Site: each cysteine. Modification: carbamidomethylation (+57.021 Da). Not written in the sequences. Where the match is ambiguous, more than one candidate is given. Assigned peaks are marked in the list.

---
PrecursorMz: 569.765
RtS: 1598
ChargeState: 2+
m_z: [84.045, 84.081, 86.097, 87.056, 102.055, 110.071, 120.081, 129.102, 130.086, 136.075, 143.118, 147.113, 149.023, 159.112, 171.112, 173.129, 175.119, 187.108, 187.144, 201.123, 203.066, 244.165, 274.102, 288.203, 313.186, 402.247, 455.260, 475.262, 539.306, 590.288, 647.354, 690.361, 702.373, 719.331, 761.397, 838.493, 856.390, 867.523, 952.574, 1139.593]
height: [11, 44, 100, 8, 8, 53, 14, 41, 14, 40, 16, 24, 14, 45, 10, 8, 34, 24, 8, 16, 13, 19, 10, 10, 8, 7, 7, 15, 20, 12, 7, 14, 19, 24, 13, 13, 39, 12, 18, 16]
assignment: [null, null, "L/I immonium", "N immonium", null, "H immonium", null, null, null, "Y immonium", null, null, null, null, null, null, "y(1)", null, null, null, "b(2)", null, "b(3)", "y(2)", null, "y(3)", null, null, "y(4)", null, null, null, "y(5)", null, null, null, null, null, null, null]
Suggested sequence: SDAYYHNLR, almost certain, 99%
Chemical formula: C50H71N15O16
Monoisotopic mass: 1137.5203 Da
Share of listed intensity explained: 38%
Backbone bonds with an ion: 7 of 8
Organism: Schistosoma mansoni

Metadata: The biological source of the sample is Schistosoma mansoni. Sample conditions: material: male posterior third (back end); time: adult, 45 days after mouse infection; sex: male. Proteolysis was carried out with trypsin.